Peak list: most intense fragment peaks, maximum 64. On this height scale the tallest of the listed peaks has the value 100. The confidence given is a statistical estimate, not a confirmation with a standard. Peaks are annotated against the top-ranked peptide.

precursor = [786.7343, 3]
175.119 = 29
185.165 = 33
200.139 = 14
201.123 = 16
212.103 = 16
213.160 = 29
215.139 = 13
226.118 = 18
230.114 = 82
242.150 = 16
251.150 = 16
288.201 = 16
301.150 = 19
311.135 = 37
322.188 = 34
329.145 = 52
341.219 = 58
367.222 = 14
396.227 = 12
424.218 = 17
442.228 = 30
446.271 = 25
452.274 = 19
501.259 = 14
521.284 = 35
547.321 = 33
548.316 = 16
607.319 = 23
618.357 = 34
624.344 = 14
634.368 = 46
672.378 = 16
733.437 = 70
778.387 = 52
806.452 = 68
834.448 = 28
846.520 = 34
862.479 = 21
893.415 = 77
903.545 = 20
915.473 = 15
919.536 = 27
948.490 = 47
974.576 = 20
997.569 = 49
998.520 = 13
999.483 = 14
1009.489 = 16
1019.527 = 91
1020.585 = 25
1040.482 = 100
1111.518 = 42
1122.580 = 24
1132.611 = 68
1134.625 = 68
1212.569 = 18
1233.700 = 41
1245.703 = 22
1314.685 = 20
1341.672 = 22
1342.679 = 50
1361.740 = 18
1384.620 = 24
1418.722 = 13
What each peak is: y1 +R 175.119, y2 +L 288.201, y4 +SA 446.271, y5 +T 547.321, y6 +A 618.357, y7 +C(+57.02) 778.387, y8 +D 893.415, y9 +F 1040.482, y10 +A 1111.518, y11 +T 1212.569, y13 +GD 1384.620, b2 +LH 251.150, b5 +GNV 521.284, b6 +I 634.368, b7 +V 733.437, b7^2+ 367.222, b8 +L 846.520, b9 +G 903.545, b9^2+ 452.274, b10 +A 974.576, b13^2+ +GDT 624.344, LGA internal 242.150, VLGA internal 341.219
Candidate: LHGNVIVLGAGDTAFDC(+57.02)ATSALR
How sure: 99%
Molecular formula: C101H164N30O33S | Monoisotopic mass: 2357.1798 Da | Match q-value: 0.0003 | Taxon: Psylliodes chrysocephalus | Observed mass: 2357.181 Da | Residues whose order the peaks leave open: L1-H2, G3-V5, G11-D12, S20-A21
Probably co-isolated: EAQILANGAVGIDFR [z=2] - y2 322.188, b3 329.145, b4 442.228, y5 607.319, y8 834.448, y9 948.490, y10 1019.527, y11 1132.611, y12 1245.703

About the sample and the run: Organism(s): Psylliodes chrysocephalus. The proteins were cleaved with trypsin. Tandem mass spectra were obtained on Q Exactive by means of HCD fragmentation.